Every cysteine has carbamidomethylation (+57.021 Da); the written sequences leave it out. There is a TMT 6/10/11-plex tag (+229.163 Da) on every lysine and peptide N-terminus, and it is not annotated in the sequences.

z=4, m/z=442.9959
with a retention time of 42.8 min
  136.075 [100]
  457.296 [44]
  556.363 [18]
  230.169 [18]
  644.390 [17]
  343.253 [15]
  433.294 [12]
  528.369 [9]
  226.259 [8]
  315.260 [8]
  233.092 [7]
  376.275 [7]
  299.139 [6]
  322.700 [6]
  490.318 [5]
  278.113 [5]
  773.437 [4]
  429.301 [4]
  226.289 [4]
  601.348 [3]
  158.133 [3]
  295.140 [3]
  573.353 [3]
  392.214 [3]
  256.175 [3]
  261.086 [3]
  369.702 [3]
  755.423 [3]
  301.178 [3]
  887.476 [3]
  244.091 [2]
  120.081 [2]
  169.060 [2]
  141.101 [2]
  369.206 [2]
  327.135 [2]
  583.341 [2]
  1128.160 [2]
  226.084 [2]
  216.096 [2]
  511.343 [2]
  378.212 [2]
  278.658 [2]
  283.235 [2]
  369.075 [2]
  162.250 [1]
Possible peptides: {"INVYYNEAT(-18.01)GGK": "good, 90%"}
PTMs: dehydration on T9
Formula: C75[13C]8H127N17[15N]2O23
Calculated monoisotopic mass: 1767.9561 Da
Explained intensity: 82%
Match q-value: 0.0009
Organism: Homo sapiens
Precursor neutral mass: 1767.954 Da
Matched peaks:
  136.075 [100] = Imm-Y
  457.296 [44] = b2
  556.363 [18] = b3
  230.169 [18] = whole tag
  644.390 [17] = y5
  343.253 [15] = b1
  433.294 [12] = y2
  528.369 [9] = a3
  226.259 [8] = ?
  315.260 [8] = a1
  233.092 [7] = ?
  376.275 [7] = y1
  299.139 [6] = int(YY-28)
  322.700 [6] = y5(2+)
  490.318 [5] = y3
  278.113 [5] = int(YN)
  773.437 [4] = y6
  429.301 [4] = a2
  226.289 [4] = ?
  601.348 [3] = ?
  158.133 [3] = ?
  295.140 [3] = ?
  573.353 [3] = y4
  392.214 [3] = ?
  256.175 [3] = ?
  261.086 [3] = ?
  369.702 [3] = ?
  755.423 [3] = y6-18
  301.178 [3] = ?
  887.476 [3] = y7
  244.091 [2] = int(NE)
  120.081 [2] = ?
  169.060 [2] = ?
  141.101 [2] = ?
  369.206 [2] = ?
  327.135 [2] = int(YY)
  583.341 [2] = ?
  1128.160 [2] = ?
  226.084 [2] = ?
  216.096 [2] = int(NE-28)
  511.343 [2] = ?
  378.212 [2] = y6-18(2+)
  278.658 [2] = ?
  283.235 [2] = ?
  369.075 [2] = ?
  162.250 [1] = ?

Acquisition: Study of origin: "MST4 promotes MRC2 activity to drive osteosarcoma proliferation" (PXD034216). Sample source (organism): Homo sapiens. Experimental condition: strain: SaOS-2; material: osteosarcoma cells; tmt mix: MST4 overexpression and empty vector control, three replicates each. Digestion was done with trypsin. Instrument: Orbitrap Fusion; fragmentation: HCD.